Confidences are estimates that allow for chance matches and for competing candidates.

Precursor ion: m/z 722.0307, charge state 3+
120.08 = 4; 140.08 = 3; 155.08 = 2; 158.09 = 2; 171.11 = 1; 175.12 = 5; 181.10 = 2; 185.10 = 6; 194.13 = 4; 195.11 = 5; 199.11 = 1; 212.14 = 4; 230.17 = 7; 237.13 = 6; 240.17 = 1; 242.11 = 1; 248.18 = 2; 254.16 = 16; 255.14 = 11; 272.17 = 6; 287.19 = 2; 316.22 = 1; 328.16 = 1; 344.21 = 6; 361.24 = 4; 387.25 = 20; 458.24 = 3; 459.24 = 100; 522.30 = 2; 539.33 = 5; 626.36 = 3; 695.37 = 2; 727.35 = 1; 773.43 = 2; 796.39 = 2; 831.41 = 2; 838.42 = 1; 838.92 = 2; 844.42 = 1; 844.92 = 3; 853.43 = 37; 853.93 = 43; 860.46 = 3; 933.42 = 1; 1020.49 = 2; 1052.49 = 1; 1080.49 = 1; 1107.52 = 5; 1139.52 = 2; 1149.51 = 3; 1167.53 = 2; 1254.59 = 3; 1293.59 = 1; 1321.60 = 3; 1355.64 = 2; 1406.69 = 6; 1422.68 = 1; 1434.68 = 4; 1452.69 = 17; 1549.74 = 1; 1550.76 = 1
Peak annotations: 175.12 -> y1 | 272.17 -> y2 | 539.33 -> y5 | 626.36 -> y6 | 773.43 -> y7 | 860.46 -> y8 | 1020.49 -> y9 | 1107.52 -> y10 | 1254.59 -> y11 | 1355.64 -> y12 | 1452.69 -> y13 | 853.43 -> y15++ | 287.19 -> b1 | 344.21 -> b2 | 459.24 -> b3 | 158.09 -> y1-NH3 | 254.16 -> y2-H2O | 255.14 -> y2-NH3 | 522.30 -> y5-NH3 | 1434.68 -> y13-H2O | 796.39 -> y14-NH3++ | 844.42 -> y15-H2O++ | 844.92 -> y15-NH3++ | 695.37 -> b5-NH3 | 316.22 -> a2 | 155.08 -> PG internal | 171.11 -> GL internal | 181.10 -> PT-H2O internal | 199.11 -> PT internal | 242.11 -> SPG internal | 120.08 -> Imm-F | 230.17 -> tag ion | 853.93 -> y15++ iso1
Peptide matches:
  [TMT6plex]-GGDPRPTFSC[Carbamidomethyl]SFSPGLPR [99%]
Modified residues: a TMT 6/10/11-plex tag on the N-terminus and carbamidomethylation on C10
Chemical formula: C92[13C]4H147N26[15N]O28S
Calculated monoisotopic mass: 2163.0734 Da
Share of listed intensity explained: 78%
Bond coverage: 14 of 17
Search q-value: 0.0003
Protein: Advanced glycosylation end product-specific receptor (AGER, Q15109)
Protein's organism: Homo sapiens
Neutral mass: 2163.070 Da
Order not fixed by the main ion series: P4-R5, P14-L16

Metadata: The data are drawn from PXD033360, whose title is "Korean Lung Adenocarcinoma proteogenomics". Sample: Homo sapiens. Recorded for this sample: material: lung tissue; clinical group: never-smoker lung adenocarcinoma without EGFR or ALK alteration; extract: tryptic peptides, high-pH reversed-phase fraction, global proteome; fraction: 20. The digesting enzyme was trypsin. Instrument = Q Exactive; fragmentation = HCD.